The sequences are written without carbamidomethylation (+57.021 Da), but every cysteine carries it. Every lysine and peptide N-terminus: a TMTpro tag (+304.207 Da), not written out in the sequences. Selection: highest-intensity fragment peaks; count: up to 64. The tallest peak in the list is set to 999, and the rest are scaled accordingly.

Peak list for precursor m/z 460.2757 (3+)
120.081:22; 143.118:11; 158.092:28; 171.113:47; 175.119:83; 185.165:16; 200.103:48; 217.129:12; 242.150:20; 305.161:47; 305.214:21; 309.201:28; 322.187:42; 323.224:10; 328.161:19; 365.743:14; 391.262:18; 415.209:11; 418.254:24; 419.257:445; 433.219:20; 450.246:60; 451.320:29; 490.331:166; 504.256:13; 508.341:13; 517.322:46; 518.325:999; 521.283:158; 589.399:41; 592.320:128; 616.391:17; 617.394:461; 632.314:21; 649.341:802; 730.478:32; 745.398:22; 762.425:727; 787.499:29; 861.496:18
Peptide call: NVVLGAAQFR
Probability: 0.99
Precursor error: -0.0 ppm; Share of listed intensity explained: 95%; Bonds covered: 9 of 9; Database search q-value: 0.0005; Source protein: DENN domain-containing protein 4B (Dennd4b, Q3U1Y4); Protein positions: 879-888; Organism: Mus musculus
Peak identities:
120.081:22 imm(F); 143.118:11 int. LG-CO; 158.092:28 y1-NH3; 171.113:47 int. LG; 175.119:83 y1; 185.165:16 ?; 200.103:48 int. AQ; 217.129:12 ?; 242.150:20 int. LGA; 305.161:47 y2-NH3; 305.214:21 intact tag; 309.201:28 ?; 322.187:42 y2; 323.224:10 ?; 328.161:19 int. GAAQ; 365.743:14 ?; 391.262:18 a1; 415.209:11 ?; 418.254:24 ?; 419.257:445 b1; 433.219:20 y3-NH3; 450.246:60 y3; 451.320:29 ?; 490.331:166 a2; 504.256:13 y4-NH3; 508.341:13 ?; 517.322:46 ?; 518.325:999 b2; 521.283:158 y4; 589.399:41 a3; 592.320:128 y5; 616.391:17 ?; 617.394:461 b3; 632.314:21 y6-NH3; 649.341:802 y6; 730.478:32 b4; 745.398:22 y7-NH3; 762.425:727 y7; 787.499:29 b5; 861.496:18 y8

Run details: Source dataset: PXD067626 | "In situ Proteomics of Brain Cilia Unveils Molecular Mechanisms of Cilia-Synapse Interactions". Sampled organism(s): Mus musculus. The proteins were cleaved with trypsin. The data were collected using HCD fragmentation.